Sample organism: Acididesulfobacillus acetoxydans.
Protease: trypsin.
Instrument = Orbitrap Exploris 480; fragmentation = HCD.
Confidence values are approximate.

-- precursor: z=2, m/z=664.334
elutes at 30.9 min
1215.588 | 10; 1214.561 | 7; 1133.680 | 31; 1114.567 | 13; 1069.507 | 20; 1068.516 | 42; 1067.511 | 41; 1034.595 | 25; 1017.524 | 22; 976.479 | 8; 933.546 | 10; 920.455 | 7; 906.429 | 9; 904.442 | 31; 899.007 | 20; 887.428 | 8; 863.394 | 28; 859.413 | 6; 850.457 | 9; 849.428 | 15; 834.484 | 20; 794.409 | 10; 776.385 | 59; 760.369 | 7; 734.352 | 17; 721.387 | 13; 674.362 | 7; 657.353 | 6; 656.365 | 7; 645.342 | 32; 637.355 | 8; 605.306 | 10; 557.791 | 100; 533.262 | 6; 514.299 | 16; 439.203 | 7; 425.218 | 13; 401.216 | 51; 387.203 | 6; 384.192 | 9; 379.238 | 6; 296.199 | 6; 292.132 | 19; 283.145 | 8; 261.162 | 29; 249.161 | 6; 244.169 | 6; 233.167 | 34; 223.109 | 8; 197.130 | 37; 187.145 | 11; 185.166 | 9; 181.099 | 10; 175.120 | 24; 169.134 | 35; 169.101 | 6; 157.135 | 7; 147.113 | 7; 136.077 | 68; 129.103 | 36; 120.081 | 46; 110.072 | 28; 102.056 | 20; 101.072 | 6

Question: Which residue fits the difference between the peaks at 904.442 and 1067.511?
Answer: With a residue mass of 163.063, tyrosine (Y) matches the gap of 163.069.

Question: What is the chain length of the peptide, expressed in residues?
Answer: Number of residues: 10.

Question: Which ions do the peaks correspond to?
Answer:
ion	m/z
imm Q	101.072
imm E	102.056
imm F	120.081
imm Y	136.077
y1	175.120
a2	233.167
b2	261.162
y3-NH3	384.192
y3	401.216
int FYQ	439.203
y4	514.299
y5	645.342
y6	776.385
y7	904.442
y8	1067.511
y8 M+1	1068.516

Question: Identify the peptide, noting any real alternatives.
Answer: IFYQMMIPER (0.99)

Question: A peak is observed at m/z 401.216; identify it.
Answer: Assignment for m/z 401.216: y3, i.e. the last 3 residues (PER), charge 1+.